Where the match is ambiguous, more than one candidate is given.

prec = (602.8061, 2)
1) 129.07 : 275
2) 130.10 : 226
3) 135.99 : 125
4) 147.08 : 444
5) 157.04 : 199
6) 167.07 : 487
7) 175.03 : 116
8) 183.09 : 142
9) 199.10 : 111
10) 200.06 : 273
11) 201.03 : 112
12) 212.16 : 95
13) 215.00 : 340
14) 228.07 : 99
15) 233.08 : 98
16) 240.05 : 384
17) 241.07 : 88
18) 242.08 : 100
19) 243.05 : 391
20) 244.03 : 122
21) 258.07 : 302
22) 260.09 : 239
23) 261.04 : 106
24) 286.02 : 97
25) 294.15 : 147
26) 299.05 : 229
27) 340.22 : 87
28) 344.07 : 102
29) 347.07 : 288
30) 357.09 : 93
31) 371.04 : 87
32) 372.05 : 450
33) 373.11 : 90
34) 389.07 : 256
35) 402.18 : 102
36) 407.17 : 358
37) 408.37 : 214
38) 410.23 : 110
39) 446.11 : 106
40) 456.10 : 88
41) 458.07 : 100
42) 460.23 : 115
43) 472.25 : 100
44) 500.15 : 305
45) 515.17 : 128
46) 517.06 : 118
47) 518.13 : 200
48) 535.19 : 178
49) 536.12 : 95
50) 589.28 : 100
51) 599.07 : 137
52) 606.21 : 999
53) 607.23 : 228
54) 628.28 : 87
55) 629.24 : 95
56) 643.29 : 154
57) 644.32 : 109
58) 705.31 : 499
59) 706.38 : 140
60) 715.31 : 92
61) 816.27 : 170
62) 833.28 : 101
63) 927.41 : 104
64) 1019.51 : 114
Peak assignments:
y1-H2O	129.07
y1	147.08
a2	215.00
y2-H2O	242.08
b2	243.05
y2	260.09
a3	344.07
b3	372.05
b3 iso1	373.11
y3	407.17
b4	500.15
y4	535.19
y5-NH3	589.28
b5	599.07
y5	606.21
y5 iso1	607.23
y6	705.31
y6 iso1	706.38
y7	833.28
b8-H2O	927.41
Possible peptides:
#1 [Ammonia-loss]-QMEQVAQFLK, 0.99
Modifications: ammonia loss on the N-terminus
Chemical formula: C54H85N13O16S
Monoisotopic mass: 1203.5958 Da
Mass error: +1.5 ppm
Share of listed intensity explained: 46%
Cleavages seen: 8 of 9
From protein: Transgelin (Tagln, P37804)
Species: Mus musculus
Measured neutral mass: 1203.598 Da
Residues whose order the peaks leave open: Q1-M2

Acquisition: This sample is of Mus musculus origin. Acquisition instrument: Orbitrap Fusion Lumos. Expect fragment mass errors of up to 0.5 m/z.